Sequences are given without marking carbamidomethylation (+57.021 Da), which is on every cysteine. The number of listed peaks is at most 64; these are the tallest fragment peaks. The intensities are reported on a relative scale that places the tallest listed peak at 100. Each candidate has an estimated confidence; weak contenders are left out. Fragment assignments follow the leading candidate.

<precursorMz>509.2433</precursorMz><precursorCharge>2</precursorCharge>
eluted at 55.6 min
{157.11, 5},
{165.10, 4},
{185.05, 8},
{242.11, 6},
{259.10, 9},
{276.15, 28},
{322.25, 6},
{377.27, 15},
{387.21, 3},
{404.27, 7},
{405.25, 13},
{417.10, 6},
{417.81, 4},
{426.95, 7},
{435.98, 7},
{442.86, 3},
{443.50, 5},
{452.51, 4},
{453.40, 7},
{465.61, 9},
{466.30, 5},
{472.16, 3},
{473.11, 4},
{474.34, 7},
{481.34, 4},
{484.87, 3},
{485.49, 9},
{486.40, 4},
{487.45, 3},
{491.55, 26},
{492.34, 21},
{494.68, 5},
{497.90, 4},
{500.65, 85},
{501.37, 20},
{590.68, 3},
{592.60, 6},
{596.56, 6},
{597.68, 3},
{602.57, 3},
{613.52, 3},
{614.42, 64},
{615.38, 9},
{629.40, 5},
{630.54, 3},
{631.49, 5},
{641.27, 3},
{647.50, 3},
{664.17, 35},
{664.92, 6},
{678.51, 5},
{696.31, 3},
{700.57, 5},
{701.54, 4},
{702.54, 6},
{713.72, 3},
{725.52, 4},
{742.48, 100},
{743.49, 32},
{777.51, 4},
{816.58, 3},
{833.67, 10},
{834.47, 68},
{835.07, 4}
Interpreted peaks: 322.25 y2, 485.49 y3, 614.42 y4, 742.48 y5, 276.15 b2, 404.27 b3, 696.31 b5, 259.10 b2-NH3, 387.21 b3-NH3, 500.65 parent-H2O(2+), 615.38 y4 iso1, 743.49 y5 iso1
Assignment: FQQEYFR
Estimated probability: 0.98
PTMs: none
Precursor mass error: +0.5 ppm
Share of listed intensity explained: 46%
Backbone bonds with an ion: 4 of 6
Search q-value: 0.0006
Protein: Putative long chain fatty acid-CoA ligase VraA (NWMN_0123, A0A0H3K687)

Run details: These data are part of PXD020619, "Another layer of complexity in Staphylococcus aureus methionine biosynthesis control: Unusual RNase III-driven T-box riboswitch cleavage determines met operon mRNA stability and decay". The biological source of the sample is Staphylococcus aureus subsp. aureus str. Newman. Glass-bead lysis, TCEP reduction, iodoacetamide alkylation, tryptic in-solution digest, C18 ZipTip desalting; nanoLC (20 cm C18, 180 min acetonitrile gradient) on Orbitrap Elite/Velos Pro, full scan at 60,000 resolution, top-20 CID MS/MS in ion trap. Proteins were subjected to digestion with trypsin. Which fragmentation method? CID. The fragment scans are low resolution (about ±0.5 m/z).